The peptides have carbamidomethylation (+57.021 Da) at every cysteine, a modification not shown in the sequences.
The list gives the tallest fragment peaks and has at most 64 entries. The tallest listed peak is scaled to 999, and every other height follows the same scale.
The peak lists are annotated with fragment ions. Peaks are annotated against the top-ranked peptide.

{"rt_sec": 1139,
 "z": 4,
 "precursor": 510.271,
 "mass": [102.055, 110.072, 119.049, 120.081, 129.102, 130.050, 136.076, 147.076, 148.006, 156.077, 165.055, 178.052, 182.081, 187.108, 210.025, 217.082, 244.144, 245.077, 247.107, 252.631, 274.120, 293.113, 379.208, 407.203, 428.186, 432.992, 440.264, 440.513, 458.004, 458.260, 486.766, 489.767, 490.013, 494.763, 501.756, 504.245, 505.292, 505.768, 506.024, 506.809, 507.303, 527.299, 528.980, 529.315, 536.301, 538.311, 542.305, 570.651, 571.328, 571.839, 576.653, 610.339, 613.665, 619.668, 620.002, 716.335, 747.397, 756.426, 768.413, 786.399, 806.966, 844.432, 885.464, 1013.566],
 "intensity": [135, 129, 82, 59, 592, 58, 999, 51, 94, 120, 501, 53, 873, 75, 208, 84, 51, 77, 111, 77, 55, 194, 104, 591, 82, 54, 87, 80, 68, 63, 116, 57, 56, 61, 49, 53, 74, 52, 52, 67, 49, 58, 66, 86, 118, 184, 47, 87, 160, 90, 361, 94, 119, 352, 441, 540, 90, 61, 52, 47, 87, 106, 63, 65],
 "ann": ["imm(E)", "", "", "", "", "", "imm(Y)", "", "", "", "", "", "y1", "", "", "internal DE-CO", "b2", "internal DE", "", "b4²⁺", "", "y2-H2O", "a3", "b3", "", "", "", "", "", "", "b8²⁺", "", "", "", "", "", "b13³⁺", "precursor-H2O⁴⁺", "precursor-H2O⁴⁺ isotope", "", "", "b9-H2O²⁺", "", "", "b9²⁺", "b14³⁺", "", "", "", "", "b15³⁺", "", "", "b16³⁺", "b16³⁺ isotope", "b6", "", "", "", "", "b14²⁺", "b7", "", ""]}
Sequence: RSYPPDKKVKAKDVDEY 99%
Chemical formula: C91H144N24O29
Matched intensity: 58%
Organism: Homo sapiens
Observed mass: 2037.055 Da
Order not shown by the fragments: R1-S2, P5-D6, K10-D13

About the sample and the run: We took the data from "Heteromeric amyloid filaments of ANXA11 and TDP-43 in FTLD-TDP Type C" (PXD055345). Sample organism: Homo sapiens. Sample conditions: material: prefrontal cortex, sarkosyl-insoluble filament extract; clinical group: FTLD-TDP type C; extract: sarkosyl-insoluble, chymotrypsin digest; fraction: 1. Proteolysis was carried out with chymotrypsin. Instrument used: Q Exactive Plus. Fragmentation used: HCD.